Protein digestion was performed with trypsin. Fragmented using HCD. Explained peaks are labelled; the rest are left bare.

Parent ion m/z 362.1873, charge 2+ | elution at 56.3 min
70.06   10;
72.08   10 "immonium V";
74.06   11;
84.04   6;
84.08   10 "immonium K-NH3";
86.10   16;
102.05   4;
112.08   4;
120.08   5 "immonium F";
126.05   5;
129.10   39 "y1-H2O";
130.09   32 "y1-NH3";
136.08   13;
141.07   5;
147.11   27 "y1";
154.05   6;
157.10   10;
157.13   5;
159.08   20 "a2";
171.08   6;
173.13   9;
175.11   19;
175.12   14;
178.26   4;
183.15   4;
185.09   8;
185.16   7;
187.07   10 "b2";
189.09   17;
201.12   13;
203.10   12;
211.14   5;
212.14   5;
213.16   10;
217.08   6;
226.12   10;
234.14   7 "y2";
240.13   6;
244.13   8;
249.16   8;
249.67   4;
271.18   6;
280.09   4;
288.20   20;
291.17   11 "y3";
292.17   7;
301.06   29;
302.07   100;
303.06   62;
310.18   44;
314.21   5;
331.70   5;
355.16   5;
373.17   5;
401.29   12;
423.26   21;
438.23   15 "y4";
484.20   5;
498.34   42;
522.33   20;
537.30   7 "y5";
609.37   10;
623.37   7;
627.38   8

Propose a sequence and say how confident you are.
DAVFGSK [high, 99%]

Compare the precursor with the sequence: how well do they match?
The calculated m/z equals 362.1872; accordingly, the error equals +0.2 ppm.

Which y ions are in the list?
y1, y2, y3, y4 and y5.